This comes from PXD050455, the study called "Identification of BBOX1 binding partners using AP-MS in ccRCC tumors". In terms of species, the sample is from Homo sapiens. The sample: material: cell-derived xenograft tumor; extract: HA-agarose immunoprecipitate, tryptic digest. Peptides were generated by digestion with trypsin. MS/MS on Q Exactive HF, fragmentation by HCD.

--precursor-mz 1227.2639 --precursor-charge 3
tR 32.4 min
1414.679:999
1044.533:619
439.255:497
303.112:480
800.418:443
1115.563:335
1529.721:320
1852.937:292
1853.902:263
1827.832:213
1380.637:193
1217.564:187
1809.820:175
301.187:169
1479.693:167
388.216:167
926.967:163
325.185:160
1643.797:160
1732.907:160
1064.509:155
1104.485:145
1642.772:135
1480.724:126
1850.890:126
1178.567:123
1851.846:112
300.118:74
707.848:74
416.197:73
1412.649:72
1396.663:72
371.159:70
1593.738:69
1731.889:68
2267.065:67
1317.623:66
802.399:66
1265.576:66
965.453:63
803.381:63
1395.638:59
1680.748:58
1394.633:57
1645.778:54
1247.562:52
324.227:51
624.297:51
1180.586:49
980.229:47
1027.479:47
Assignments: 301.187 (y3 +PGK), 388.216 (y4 +S), 800.418 (y8), 1044.533 (y10 +PF), 1115.563 (y11 +A), 1317.623 (y13 +SD), 1414.679 (y14 +P), 707.848 (y14(2+)), 1529.721 (y15 +D), 1642.772 (y16 +L), 1852.937 (y18 +PL), 926.967 (y18(2+)), 303.112 (b3 +AAC(+57.02)), 416.197 (b4 +L), 1104.485 (b11), 1217.564 (b12 +L), 1380.637 (b13 +Y), 1479.693 (b14 +V), 1593.738 (b15 +N), 1680.748 (b16 +S), 1827.832 (b17 +F), 1396.663 (y14-18), 1809.820 (b17-18), 1480.724 (b28-17(2+)), 300.118 (internal DPS), 324.227 (internal PLL), 439.255 (internal PLLD)
Possible peptides:
1) AAC(+57.02)LPPGDHNALYVNSFPLLDPSDAPFPSLDSPGK	99%
Formula: C166H247N41O52S; Monoisotopic mass: 3678.7664 Da; Error: +0.9 ppm; Cleavages seen: 18 of 34; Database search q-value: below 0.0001; Protein: TRAF family member-associated NF-kappa-B activator (TANK, Q92844); Location: 326-360; Precursor neutral mass: 3678.770 Da; Residues whose order the peaks leave open: A1-C3, P5-A11, P18-L19, S23-D24, P26-F27, P28-D31, P33-K35